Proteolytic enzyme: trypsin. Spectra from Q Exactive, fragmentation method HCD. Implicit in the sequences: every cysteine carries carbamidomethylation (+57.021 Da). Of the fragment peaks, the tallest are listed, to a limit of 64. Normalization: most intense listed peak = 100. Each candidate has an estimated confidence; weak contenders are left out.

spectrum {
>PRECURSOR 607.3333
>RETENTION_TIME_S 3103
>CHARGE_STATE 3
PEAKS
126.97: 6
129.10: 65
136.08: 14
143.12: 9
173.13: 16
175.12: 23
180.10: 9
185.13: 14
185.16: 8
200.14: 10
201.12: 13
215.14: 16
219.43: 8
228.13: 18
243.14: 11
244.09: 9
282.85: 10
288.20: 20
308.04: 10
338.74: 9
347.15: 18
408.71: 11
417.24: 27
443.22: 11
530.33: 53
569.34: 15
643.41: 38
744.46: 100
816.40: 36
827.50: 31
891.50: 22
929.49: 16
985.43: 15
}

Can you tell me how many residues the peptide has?
16 residues long.

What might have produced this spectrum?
{"MKGQTGVNLM[+15.9949]TLLELR": "98%"}

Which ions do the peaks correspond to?
175.12  y1
200.14  internal NL-CO
215.14  internal TL
228.13  internal NL
243.14  internal LE
288.20  y2
408.71  b8^2
417.24  y3
530.33  y4
643.41  y5
744.46  y6
816.40  b8
827.50  y7-CH4SO
891.50  y7
929.49  b9

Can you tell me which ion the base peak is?
The annotation at m/z 744.46 is y6, which stands for the last 6 residues (TLLELR), charge 1+.

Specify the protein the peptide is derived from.
Small ribosomal subunit protein uS4 (rpsD, B0MGW3, Anaerostipes caccae), residues 73 to 88.

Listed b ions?
b8 and b9.